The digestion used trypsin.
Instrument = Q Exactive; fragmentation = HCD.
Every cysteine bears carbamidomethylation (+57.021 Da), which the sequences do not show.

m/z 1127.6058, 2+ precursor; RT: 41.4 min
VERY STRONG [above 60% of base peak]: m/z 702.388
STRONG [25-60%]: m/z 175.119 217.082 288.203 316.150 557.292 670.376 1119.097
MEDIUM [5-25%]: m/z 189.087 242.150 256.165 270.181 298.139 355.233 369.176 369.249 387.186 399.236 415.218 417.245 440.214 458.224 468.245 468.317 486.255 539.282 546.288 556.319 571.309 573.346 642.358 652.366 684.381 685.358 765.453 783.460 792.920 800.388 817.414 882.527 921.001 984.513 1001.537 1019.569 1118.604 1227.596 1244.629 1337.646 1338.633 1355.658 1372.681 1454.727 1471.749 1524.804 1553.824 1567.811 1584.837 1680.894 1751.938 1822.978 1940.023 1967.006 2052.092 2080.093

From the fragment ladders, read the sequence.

For the precursor at m/z 1127.6058 in charge state 2+, the neutral mass is 2253.197 Da.

From the C-terminus, the y series, with water plus one proton (19.018) as its origin:
y1 175.119: +156.101 = R
y2 288.203: +113.084 = L/I
y3 417.245: +129.042 = E
y4 573.346: +156.101 = R
y5 702.388: +129.042 = E
y6 817.414: +115.026 = D
y8 1001.537: +184.123 = tentatively A + L/I, order unknown
y10 1244.629: +243.092 = tentatively D + Q, or E + N, or G + W, order unknown
y11 1372.681: +128.052 = Q
y12 1471.749: +99.068 = V
y13 1584.837: +113.088 = L/I
Subtract the last y ion from the whole peptide (MH+): 669.37 = residues not identified by this step

For the b series, read from the N-terminus and start from a proton (1.007):
b2 217.082: +216.075 = tentatively D + T, or E + S, order unknown
b3 316.150: +99.068 = V
b4 415.218: +99.068 = V
b5 486.255: +71.037 = A
b6 557.292: +71.037 = A
b7 670.376: +113.084 = L/I
b8 783.460: +113.084 = L/I
b9 882.527: +99.067 = V
b(n) 1967.006: +1084.479 = residues not identified by this step
b(n) 2080.093: +113.087 = L/I
Remainder from the last b ion to MH+ minus water: 156.10 = R

From these steps alone: (216.075 Da)VVAALLVQ(243.092 Da)(184.123 Da)DERELR. Each L may be isoleucine.

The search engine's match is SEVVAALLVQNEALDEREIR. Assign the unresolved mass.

216.075 = SE (calculated 216.075)
243.092 = NE (calculated 243.086)
184.123 = AL (calculated 184.121)
Its calculated mass is 2253.196 Da, and the precursor gives 2253.197.

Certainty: 0.99
Fragment annotation: 175.119 is y1 | 288.203 is y2 | 417.245 is y3 | 573.346 is y4 | 702.388 is y5 | 817.414 is y6 | 1001.537 is y8 | 1244.629 is y10 | 1372.681 is y11 | 1471.749 is y12 | 1584.837 is y13 | 792.920 is y13 2+ | 1019.569 is y18 2+ | 217.082 is b2 | 316.150 is b3 | 415.218 is b4 | 486.255 is b5 | 557.292 is b6 | 670.376 is b7 | 783.460 is b8 | 882.527 is b9 | 1967.006 is b18 | 2080.093 is b19 | 399.236 is y3-H2O | 556.319 is y4-NH3 | 684.381 is y5-H2O | 685.358 is y5-NH3 | 800.388 is y6-NH3 | 984.513 is y8-NH3 | 1227.596 is y10-NH3 | 1355.658 is y11-NH3 | 1454.727 is y12-NH3 | 1567.811 is y13-NH3 | 1680.894 is y14-NH3 | 1751.938 is y15-NH3 | 1822.978 is y16-NH3 | 298.139 is b3-H2O | 468.245 is b5-H2O | 539.282 is b6-H2O | 652.366 is b7-H2O | 765.453 is b8-H2O | 189.087 is a2 | 2052.092 is a19 | 1118.604 is prec-H2O 2+ | 1119.097 is prec-NH3 2+ | 242.150 is int(VAA) | 256.165 is int(AAL) | 270.181 is int(VVA) | 355.233 is int(VAAL) | 369.249 is int(AALL)